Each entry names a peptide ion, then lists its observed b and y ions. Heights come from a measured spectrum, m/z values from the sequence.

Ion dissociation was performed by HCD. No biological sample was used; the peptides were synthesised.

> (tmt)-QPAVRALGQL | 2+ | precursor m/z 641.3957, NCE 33
260.1605	2	y2
317.1819	2	y3
358.2288	100	b1
391.2477	10	b5(2+)
426.7663	4	b6(2+)
483.3083	4	b7(2+)
511.8191	5	b8(2+)
526.3187	5	b3
575.8483	25	b9(2+)
625.3871	7	b4
657.4042	3	y6
756.4727	2	y7
827.5098	2	y8
924.5625	85	y9
965.6094	1	b7

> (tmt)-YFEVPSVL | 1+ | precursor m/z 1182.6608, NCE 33
231.1703	1	y2
393.2336	15	b1
415.2551	4	y4
540.3019	14	b2
669.3445	100	b3
768.4130	48	b4
865.4657	2	b5
952.4977	6	b6
1051.5662	3	b7

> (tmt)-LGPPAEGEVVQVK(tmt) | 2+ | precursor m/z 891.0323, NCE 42
343.2543	83	b1
376.2757	97	y1
400.2757	100	b2
475.3441	45	y2
497.3285	20	b3
603.4027	46	y3
665.4184	19	b5
691.3981	5	y11(2+)
702.4711	34	y4
794.4610	18	b6
801.5396	14	y5
851.4824	13	b7
930.5822	5	y6
980.5250	41	b8
987.6036	13	y7
1079.5934	17	b9
1116.6462	6	y8
1178.6619	5	b10
1284.7361	6	y10
1306.7205	6	b11
1381.7888	3	y11
1438.8103	3	y12

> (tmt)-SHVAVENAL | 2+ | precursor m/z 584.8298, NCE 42
132.1019	5	y1
203.1390	5	y2
312.6870	83	b4(2+)
317.2022	10	b1
362.2212	12	b5(2+)
426.7425	9	b6(2+)
454.2611	100	b2
483.7639	2	b7(2+)
519.2825	1	b8(2+)
553.3296	30	b3
624.3667	38	b4
723.4351	7	b5
852.4777	4	b6

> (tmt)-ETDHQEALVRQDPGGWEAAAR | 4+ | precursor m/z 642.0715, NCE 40
175.1190	21	y1
246.1561	3	y2
317.1932	4	y3
356.6768	16	b4(2+)
359.2128	8	b1
388.2303	20	y4
420.7061	16	b5(2+)
457.7276	2	y9(2+)
460.2605	6	b2
485.2274	12	b6(2+)
517.2729	13	y5
520.7460	11	b7(2+)
551.2794	3	b12(3+)
575.2874	100	b3
577.2880	5	b8(2+)
657.3209	2	y12(2+)
703.3522	4	y6
704.8727	1	b10(2+)
706.8551	3	y13(2+)
712.3463	23	b4
760.3737	6	y7
763.3972	4	y14(2+)
798.9157	11	y15(2+)
817.3951	10	y8
826.4155	9	b12(2+)
863.4370	12	y16(2+)
903.4526	1	b14(2+)
914.4479	78	y9
927.4663	5	y17(2+)
931.9633	5	b15(2+)
969.4475	1	b6
1029.4749	2	y10
1157.5334	2	y11

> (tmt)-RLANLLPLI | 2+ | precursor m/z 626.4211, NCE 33
132.1019	2	y1
245.1860	11	y2
342.2387	71	y3
342.7213	5	b4(2+)
386.2713	2	b1
399.2634	29	b5(2+)
455.3228	5	y4
455.8054	100	b6(2+)
504.3318	62	b7(2+)
560.8738	66	b8(2+)
570.3925	7	b3
684.4354	3	b4
797.5195	19	b5
910.6036	86	b6
1120.7404	3	b8

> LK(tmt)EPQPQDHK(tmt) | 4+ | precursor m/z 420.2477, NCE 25
236.1783	7	b2(2+)
257.1710	3	y2(2+)
285.1625	2	y5(3+)
300.6996	6	b3(2+)
314.6844	2	y3(2+)
349.2259	2	b4(2+)
360.1996	41	y7(3+)
376.2757	9	y1
378.7137	3	y4(2+)
427.2401	100	y5(2+)
471.3492	47	b2
491.2694	3	y6(2+)
513.3347	8	y2
522.2997	14	y9(3+)
539.7958	52	y7(2+)
600.3918	27	b3
604.3171	4	y8(2+)
628.3616	6	y3
756.4202	1	y4
853.4730	13	y5